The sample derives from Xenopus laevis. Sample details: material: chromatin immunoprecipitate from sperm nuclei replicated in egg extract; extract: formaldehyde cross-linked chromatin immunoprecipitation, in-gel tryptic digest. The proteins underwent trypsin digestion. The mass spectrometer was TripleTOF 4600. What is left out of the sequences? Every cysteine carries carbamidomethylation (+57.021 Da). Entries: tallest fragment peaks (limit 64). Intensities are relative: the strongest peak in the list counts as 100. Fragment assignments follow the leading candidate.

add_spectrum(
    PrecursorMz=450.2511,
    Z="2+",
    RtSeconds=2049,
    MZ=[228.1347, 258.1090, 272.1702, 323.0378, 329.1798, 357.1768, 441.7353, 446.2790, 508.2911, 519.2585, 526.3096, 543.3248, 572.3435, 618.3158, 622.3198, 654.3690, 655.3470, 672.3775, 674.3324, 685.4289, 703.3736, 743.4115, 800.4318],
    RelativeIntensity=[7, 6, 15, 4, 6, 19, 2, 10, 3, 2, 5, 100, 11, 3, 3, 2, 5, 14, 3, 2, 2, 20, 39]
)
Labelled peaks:
y4 446.2790
y5 543.3248
y5²⁺ 272.1702
y6 672.3775
y7 743.4115
y8 800.4318
b3 228.1347
b4 357.1768
y5-NH3 526.3096
y6-H2O 654.3690
y6-NH3 655.3470
parent-NH3²⁺ 441.7353
int. GAE 258.1090
Sequences that fit:
#1 VGAEPGITR (firm)
Mods: none
Molecular formula: C38H66N12O13
Monoisotopic mass: 898.4872 Da
Matched intensity: 86%
Backbone bonds with an ion: 5 of 8
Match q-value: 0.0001
Precursor neutral mass: 898.488 Da